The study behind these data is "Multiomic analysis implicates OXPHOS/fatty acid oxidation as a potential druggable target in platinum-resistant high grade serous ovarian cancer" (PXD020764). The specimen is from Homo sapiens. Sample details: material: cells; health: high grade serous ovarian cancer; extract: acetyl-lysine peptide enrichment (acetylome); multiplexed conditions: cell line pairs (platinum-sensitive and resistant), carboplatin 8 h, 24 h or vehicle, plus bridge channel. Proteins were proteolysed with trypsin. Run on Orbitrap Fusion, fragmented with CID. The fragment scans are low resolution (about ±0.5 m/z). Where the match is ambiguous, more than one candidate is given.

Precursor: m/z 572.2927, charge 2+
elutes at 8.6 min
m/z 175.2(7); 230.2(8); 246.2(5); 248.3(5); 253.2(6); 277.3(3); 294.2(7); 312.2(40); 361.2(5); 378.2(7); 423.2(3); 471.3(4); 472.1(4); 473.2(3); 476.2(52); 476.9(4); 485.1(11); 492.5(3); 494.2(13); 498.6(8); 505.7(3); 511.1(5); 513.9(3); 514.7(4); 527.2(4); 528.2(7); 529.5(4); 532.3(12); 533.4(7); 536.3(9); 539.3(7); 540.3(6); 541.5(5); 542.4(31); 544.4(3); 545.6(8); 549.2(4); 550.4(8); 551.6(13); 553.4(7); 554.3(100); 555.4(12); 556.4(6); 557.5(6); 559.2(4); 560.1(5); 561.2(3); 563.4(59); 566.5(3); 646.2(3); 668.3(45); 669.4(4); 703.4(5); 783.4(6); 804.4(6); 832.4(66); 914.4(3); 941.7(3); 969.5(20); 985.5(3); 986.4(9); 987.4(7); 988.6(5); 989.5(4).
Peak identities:
y1 175.2
y2-H2O 294.2
y2 312.2
b1 361.2
y3-H2O 423.2
b2 476.2
precursor-H2O(2+) 563.4
y5 668.3
y5 13C 669.4
b4 703.4
y6 783.4
a5 804.4
b5 832.4
b6 969.5
Assignment: [+229.1629]-MDK[+42.0106]GEHR
Match probability: 99%
Modifications: a TMT 6/10/11-plex tag on the N-terminus and acetylation on K3
Molecular formula: C44[13C]4H79N14[15N]O15S
Monoisotopic mass: 1142.5705 Da
Share of listed intensity explained: 44%
Backbone bonds with an ion: 5 of 6
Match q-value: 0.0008
Protein match: RNA-binding protein EWS (EWSR1, Q01844)
Location: 642-648
Taxon: Homo sapiens
Observed mass: 1142.571 Da
Order not shown by the fragments: K3-G4